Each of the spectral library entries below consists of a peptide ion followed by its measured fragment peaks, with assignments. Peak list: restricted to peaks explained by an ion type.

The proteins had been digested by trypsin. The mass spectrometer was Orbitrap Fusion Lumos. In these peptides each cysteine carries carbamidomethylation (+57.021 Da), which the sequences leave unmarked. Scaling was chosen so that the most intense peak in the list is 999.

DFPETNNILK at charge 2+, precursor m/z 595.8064
	MZ:120.081 I:63 label:imm. F
	MZ:129.102 I:50 label:y1-H2O
	MZ:130.086 I:45 label:y1-NH3
	MZ:147.113 I:87 label:y1
	MZ:199.108 I:104 label:PE-CO internal
	MZ:227.102 I:90 label:PE internal
	MZ:235.107 I:438 label:a2
	MZ:260.196 I:58 label:y2
	MZ:263.102 I:48 label:b2
	MZ:310.141 I:11 label:PET-H2O internal
	MZ:328.150 I:19 label:PET internal
	MZ:330.141 I:17 label:TNN internal
	MZ:373.279 I:12 label:y3
	MZ:442.193 I:18 label:PETN internal
	MZ:443.227 I:25 label:TNNI internal
	MZ:487.324 I:14 label:y4
	MZ:556.234 I:104 label:PETNN internal
	MZ:601.366 I:38 label:y5
	MZ:669.317 I:110 label:PETNNI internal
	MZ:702.415 I:274 label:y6
	MZ:813.446 I:51 label:y7-H2O
	MZ:831.455 I:244 label:y7
	MZ:910.494 I:109 label:y8-H2O
	MZ:928.508 I:999 label:y8
How sure: almost certain, 99%

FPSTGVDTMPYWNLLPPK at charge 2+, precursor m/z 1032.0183
	MZ:120.080 I:56 label:imm. F
	MZ:129.102 I:31 label:y1-H2O
	MZ:130.085 I:16 label:y1-NH3
	MZ:147.113 I:55 label:y1
	MZ:157.096 I:25 label:GV internal
	MZ:159.092 I:93 label:imm. W
	MZ:185.091 I:19 label:PS internal
	MZ:195.112 I:22 label:PP internal
	MZ:217.132 I:71 label:a2
	MZ:226.155 I:48 label:y2-H2O
	MZ:233.128 I:29 label:PY-CO internal
	MZ:244.165 I:328 label:y2
	MZ:245.129 I:74 label:b2
	MZ:261.123 I:47 label:PY internal
	MZ:301.129 I:50 label:WN internal
	MZ:314.149 I:31 label:b3-H2O
	MZ:323.208 I:47 label:y3-H2O
	MZ:332.160 I:26 label:b3
	MZ:341.218 I:999 label:y3
	MZ:442.230 I:44 label:PSTGV internal
	MZ:447.203 I:54 label:PYW internal
	MZ:454.304 I:30 label:y4
	MZ:557.254 I:46 label:PSTGVD internal
	MZ:674.326 I:170 label:PYWNL internal
	MZ:704.323 I:32 label:b7
	MZ:787.406 I:53 label:y13++
	MZ:936.412 I:87 label:b9
	MZ:1196.522 I:41 label:b11
How sure: almost certain, 99%

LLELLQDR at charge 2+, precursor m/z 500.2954
	MZ:102.054 I:15 label:imm. E
	MZ:158.093 I:55 label:y1-NH3
	MZ:175.119 I:473 label:y1
	MZ:199.180 I:482 label:a2
	MZ:215.138 I:67 label:LE-CO internal
	MZ:227.175 I:227 label:b2
	MZ:242.149 I:20 label:LQ internal
	MZ:243.133 I:73 label:LE internal
	MZ:290.145 I:41 label:y2
	MZ:356.216 I:121 label:b3
	MZ:401.176 I:45 label:y3-NH3
	MZ:418.202 I:126 label:y3
	MZ:514.260 I:16 label:y4-NH3
	MZ:531.287 I:285 label:y4
	MZ:644.371 I:378 label:y5
	MZ:755.400 I:125 label:y6-H2O
	MZ:773.413 I:999 label:y6
	MZ:886.497 I:213 label:y7
How sure: almost certain, 99%